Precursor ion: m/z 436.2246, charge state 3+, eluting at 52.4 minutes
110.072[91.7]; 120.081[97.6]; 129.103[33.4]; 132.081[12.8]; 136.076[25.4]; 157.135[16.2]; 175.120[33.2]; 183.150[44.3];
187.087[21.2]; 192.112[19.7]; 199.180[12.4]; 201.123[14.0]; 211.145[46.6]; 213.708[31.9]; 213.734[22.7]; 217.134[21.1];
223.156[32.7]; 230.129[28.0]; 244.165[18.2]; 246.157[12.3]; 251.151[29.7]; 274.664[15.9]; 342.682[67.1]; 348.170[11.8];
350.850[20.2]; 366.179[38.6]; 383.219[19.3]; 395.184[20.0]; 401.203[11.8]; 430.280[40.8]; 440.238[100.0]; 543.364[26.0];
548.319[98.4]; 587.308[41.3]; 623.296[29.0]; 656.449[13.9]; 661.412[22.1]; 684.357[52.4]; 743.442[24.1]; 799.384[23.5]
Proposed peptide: AWHIDPFGHAR (90%)
Modifications: none
Elemental formula: C61H83N19O14
Monoisotopic mass: 1305.6367 Da
Precursor error: +11.7 ppm
Explained intensity: 55%
Cleavages seen: 8 of 10
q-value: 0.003
Protein: Alpha-mannosidase (man2b1, A0A8M2BH83)
Measured neutral mass: 1305.652 Da
Assigned peaks:
y1: 175.120
y2: 246.157
y3: 383.219
y3^2: 192.112
y4: 440.238
y5: 587.308
y6: 684.357
y6^2: 342.682
y7: 799.384
b3: 395.184
b5: 623.296
a2: 230.129
internal-HI-CO: 223.156
internal-HI: 251.151
internal-HID: 366.179
imm(H): 110.072
imm(F): 120.081

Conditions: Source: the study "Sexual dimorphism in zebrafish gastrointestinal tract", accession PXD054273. Sampled organism(s): Danio rerio. The sample: material: gastrointestinal tract. Proteins were cut into peptides with trypsin. Acquisition: HCD on Q Exactive HF.